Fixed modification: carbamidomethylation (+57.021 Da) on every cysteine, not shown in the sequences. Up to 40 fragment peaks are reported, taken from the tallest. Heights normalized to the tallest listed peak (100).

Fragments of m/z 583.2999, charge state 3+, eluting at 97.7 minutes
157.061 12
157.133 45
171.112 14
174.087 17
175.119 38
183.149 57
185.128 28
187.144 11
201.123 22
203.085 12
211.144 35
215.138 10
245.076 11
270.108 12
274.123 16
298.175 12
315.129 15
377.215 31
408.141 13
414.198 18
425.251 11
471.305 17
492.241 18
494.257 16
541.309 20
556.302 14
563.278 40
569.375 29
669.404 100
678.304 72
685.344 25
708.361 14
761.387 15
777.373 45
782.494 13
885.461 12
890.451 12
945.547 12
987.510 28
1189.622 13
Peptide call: AGADVIYAPLVDADTTR, probability 99%
Mods: none | Precursor error: -0.5 ppm | Intensity explained: 36% | Bonds covered: 10 of 16 | Protein: Carboxyvinyl-carboxyphosphonate phosphorylmutase (SPO1085, Q5LUG9) | Residues the ladder does not order: A1-D4, I6-A8
Identified fragments: 175.119 -> y1, 315.129 -> b4, 377.215 -> y3, 414.198 -> b5, 492.241 -> y4, 494.257 -> y9++, 563.278 -> y5, 678.304 -> y6, 761.387 -> b8, 777.373 -> y7, 890.451 -> y8, 987.510 -> y9

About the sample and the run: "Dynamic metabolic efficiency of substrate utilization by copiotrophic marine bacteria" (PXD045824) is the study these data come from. The study covers Alteromonas macleodii and Ruegeria pomeroyi DSS-3. Digestion: trypsin. Instrument of acquisition: Orbitrap Fusion.